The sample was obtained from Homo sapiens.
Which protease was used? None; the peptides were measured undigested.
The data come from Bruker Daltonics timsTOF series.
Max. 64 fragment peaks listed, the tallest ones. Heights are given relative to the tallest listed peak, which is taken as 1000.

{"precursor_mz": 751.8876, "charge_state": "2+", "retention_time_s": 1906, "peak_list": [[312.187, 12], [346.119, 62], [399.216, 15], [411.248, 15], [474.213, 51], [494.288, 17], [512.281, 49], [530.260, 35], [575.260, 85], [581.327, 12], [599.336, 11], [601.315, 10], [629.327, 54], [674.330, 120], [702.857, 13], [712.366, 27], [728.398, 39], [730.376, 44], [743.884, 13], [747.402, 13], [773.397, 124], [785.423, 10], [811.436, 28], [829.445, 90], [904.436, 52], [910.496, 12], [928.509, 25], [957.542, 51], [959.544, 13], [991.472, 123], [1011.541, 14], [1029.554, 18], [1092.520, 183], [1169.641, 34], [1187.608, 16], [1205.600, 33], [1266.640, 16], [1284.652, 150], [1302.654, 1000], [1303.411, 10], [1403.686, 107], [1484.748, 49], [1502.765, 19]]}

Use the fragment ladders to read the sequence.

Charge 2+ and m/z 751.8876 put the neutral mass of the precursor at 1501.761 Da.

y series | from C-terminus | start H2O + H+ (19.018):
y(n) 346.119: +327.101 = an unread stretch
y(n) 474.213: +128.094 = K
y(n) 575.260: +101.047 = T
y(n) 674.330: +99.070 = V
y(n) 773.397: +99.067 = V
y(n) 904.436: +131.039 = M
y(n) 991.472: +87.036 = S
y(n) 1092.520: +101.048 = T
y(n) 1205.600: +113.080 = L/I
y(n) 1302.654: +97.054 = P
y(n) 1403.686: +101.032 = T
Taking the last y ion from MH+ leaves 99.08 = V

b series, N-terminal end first, starting from the mass of a proton (1.007):
b(n) 411.248: +410.241 = an unread stretch
b(n) 599.336: +188.088 = maybe S + T; order not shown
b(n) 730.376: +131.040 = M
b(n) 829.445: +99.069 = V
b(n) 928.509: +99.064 = V
b(n) 1029.554: +101.045 = T

Reading, N- to C-terminus: VTPLTSMVVTK[327.101 Da] (unresolved stretches are given as masses). L = Leu or Ile.

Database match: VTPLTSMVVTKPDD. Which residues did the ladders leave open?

327.101: PDD, 327.107 by calculation
Total: 1501.770 Da calculated, 1501.761 Da from the precursor.

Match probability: 0.99
Assigned peaks: y(3) +PDD at 346.12, y(4) +K at 474.21, y(5) +T at 575.26, y(6) +V at 674.33, y(7) +V at 773.40, y(8) +M at 904.44, y(9) +S at 991.47, y(10) +T at 1092.52, y(11) +L at 1205.60, y(12) +P at 1302.65, y(13) +T at 1403.69, b(4) at 411.25, b(6) +TS at 599.34, b(7) +M at 730.38, b(8) +V at 829.45, b(9) +V at 928.51, b(10) +T at 1029.55, y(11)-H2O at 1187.61, y(12)-H2O at 1284.65, b(5)-H2O at 494.29, b(6)-H2O at 581.33, b(7)-H2O at 712.37, b(8)-H2O at 811.44, b(9)-H2O at 910.50, b(10)-H2O at 1011.54, parent at 1502.77, TPL internal at 312.19, PLTS internal at 399.22, PLTSM internal at 530.26, PLTSMV internal at 629.33